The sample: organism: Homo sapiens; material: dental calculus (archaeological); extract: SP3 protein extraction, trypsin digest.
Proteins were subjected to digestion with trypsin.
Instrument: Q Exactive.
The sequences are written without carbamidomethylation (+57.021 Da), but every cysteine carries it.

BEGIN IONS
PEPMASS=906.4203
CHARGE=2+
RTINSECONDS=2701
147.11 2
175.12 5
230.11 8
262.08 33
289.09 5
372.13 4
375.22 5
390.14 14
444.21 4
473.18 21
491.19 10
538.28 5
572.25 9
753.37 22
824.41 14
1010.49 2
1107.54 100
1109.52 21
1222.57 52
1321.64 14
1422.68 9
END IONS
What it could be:
- TCQTVDPWAGSAYVEK [99%]
Calculated mass: 1810.8196 Da; Precursor error: +3.6 ppm; Share of listed intensity explained: 93%; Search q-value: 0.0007; Residues the ladder does not order: T1-C2, G10-A12, V14-E15
Identified fragments: 1107.54 y10; 1222.57 y11; 262.08 b2; 753.37 y7; 473.18 b4-H2O; 824.41 y8; 390.14 b3; 1321.64 y12; 491.19 b4; 572.25 b5-H2O; 1422.68 y13; 230.11 int. QT; 538.28 y4; 289.09 int. CQ; 375.22 y3; 444.21 int. QTVD; 372.13 b3-H2O; 147.11 y1; 1010.49 y9